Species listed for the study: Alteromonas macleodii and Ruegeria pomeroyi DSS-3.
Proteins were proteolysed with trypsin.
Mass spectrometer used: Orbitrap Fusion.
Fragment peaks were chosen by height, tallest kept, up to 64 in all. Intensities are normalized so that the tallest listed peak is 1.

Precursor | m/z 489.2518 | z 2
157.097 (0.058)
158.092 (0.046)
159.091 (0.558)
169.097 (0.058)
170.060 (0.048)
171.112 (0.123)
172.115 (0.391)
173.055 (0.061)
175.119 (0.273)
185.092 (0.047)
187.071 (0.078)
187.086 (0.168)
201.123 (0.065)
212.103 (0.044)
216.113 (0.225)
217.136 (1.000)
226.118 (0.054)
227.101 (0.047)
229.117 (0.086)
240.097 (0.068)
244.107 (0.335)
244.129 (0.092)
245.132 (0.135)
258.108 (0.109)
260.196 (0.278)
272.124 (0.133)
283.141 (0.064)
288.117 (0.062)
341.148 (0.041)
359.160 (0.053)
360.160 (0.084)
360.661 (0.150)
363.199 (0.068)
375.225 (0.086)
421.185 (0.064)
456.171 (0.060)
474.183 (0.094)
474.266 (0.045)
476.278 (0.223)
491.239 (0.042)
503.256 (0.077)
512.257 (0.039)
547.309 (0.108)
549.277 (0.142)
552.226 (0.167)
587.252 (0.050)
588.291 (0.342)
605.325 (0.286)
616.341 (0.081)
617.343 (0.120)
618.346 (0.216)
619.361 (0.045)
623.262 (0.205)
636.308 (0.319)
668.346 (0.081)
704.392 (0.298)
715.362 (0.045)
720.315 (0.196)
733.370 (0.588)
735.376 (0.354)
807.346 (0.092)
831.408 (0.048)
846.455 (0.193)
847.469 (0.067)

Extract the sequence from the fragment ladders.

Precursor (2+) at m/z 489.2518: neutral mass 976.489 Da.

y ions in order from the C-terminus, measured from water plus a proton (19.018):
y2 260.196: +241.178 = a gap, perhaps K + L/I
y3 375.225: +115.029 = D
y4 476.278: +101.053 = T
y5 547.309: +71.031 = A
y6 618.346: +71.037 = A
y7 733.370: +115.024 = D
y8 846.455: +113.085 = L/I
From the final y ion to the full peptide (MH+): 131.04 = M

b series | from N-terminus | start H+ (1.007):
b2 245.132: +244.125 = a gap, perhaps F + P, or L/I + M
b3 360.160: +115.028 = D

Combined: MLDAATD[241.178 Da]. These steps give only the mass of each gap. L = Leu or Ile.

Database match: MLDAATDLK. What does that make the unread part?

Gap 241.178 -> LK (241.179)
Whole peptide: calculated 976.490 Da, measured 976.489.

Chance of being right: 99%
Interpreted peaks:
217.14: a2
226.12: AAT-H2O internal
244.13: AAT internal
245.13: b2
258.11: DAA internal
260.20: y2
288.12: ATD internal
360.16: b3
375.23: y3
476.28: y4
547.31: y5
618.35: y6
715.36: y7-H2O
733.37: y7
846.46: y8